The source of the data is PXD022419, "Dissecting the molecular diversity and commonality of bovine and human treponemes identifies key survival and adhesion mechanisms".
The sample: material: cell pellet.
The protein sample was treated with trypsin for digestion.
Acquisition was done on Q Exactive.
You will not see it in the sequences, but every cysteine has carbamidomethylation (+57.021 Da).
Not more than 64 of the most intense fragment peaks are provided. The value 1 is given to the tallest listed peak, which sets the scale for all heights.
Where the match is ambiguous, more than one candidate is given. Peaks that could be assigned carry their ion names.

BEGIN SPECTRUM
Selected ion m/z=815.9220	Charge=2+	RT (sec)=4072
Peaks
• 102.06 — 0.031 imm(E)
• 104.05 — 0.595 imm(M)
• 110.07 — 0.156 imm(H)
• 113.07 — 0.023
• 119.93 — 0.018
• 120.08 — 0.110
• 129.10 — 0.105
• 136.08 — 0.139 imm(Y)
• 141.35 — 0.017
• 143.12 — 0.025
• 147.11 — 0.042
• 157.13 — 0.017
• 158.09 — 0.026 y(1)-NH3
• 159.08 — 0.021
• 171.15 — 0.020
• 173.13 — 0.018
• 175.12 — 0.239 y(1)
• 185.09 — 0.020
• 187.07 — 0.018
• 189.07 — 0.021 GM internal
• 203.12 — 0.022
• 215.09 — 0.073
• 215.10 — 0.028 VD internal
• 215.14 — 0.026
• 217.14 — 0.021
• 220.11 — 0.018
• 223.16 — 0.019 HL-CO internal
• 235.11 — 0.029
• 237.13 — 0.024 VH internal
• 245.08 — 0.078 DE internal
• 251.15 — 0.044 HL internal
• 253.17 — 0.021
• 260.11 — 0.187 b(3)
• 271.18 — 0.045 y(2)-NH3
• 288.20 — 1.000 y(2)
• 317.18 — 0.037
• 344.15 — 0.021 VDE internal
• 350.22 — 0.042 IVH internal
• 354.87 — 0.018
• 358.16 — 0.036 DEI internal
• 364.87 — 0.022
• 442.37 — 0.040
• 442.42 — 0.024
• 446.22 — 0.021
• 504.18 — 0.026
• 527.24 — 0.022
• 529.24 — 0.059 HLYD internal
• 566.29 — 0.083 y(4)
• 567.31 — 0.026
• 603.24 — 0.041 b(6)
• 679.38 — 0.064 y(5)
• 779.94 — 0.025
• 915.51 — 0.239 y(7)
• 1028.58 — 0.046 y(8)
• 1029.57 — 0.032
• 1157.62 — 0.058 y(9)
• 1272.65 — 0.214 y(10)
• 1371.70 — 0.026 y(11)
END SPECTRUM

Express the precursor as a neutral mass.
Result 1629.829 Da; calc: (m/z − 1.00728) × 2.

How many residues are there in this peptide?
14 residues in total.

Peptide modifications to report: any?
No, nothing to report.

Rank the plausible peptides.
AGMVDEIVHLYDIR
Probability correct: 99%

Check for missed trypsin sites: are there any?
The peptide contains none.